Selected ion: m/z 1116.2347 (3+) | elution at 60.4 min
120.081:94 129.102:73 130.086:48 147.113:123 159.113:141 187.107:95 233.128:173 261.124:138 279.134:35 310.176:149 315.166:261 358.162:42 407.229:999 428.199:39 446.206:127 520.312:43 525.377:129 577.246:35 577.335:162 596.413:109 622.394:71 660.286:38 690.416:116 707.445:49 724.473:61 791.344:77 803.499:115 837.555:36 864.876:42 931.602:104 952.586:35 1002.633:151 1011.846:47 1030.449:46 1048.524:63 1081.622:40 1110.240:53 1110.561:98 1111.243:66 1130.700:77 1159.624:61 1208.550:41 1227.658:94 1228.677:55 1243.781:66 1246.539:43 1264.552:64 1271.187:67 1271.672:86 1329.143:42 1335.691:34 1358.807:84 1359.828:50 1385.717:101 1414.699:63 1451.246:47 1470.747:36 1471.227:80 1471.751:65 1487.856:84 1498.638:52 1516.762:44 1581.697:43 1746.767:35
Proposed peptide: SVQMMTQSHSFSFTFLEDLQAKILGIPYK - near certain, 99%
Modified residues: none
Calculated monoisotopic mass: 3345.6778 Da
Matched intensity: 80%
Taxon: Homo sapiens
Observed mass: 3345.682 Da
Order not fixed by the main ion series: S1-V2, T6-Q7, S10-F11, S12-F13, T14-F15
Ion assignments:
* 407.229 = y3
* 315.166 = b3
* 233.128 = PY-CO internal
* 577.335 = y5
* 1002.633 = y9
* 310.176 = y2
* 159.113 = a2
* 261.124 = PY internal
* 446.206 = b4
* 147.113 = y1
* 690.416 = y6
* 803.499 = y7
* 931.602 = y8
* 1385.717 = y24++
* 1110.561 = prec-NH3+++
* 187.107 = b2
* 120.081 = F immonium
* 1227.658 = y21++
* 1487.856 = y13
* 1358.807 = y12
* 1130.700 = y10
* 791.344 = b14-H2O++
* 129.102 = y1-H2O
* 622.394 = y11++
* 1271.187 = y22++
* 1243.781 = y11
* 1264.552 = b11
* 1110.240 = prec-H2O+++
* 1498.638 = b13
* 130.086 = y1-NH3
* 1451.246 = y25++
* 1030.449 = b9
* 1516.762 = y26++
* 1581.697 = b14-H2O
* 520.312 = y4
* 1246.539 = b11-H2O
* 864.876 = b15-H2O++
* 1329.143 = b23++
* 358.162 = LED internal
* 1208.550 = b21++
* 428.199 = b4-H2O
* 660.286 = b6-H2O
* 1470.747 = b26++
* 577.246 = b5
* 1746.767 = b15

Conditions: The sample was sourced from Homo sapiens. Cleavage enzyme: trypsin. MS2 fragmentation method: HCD.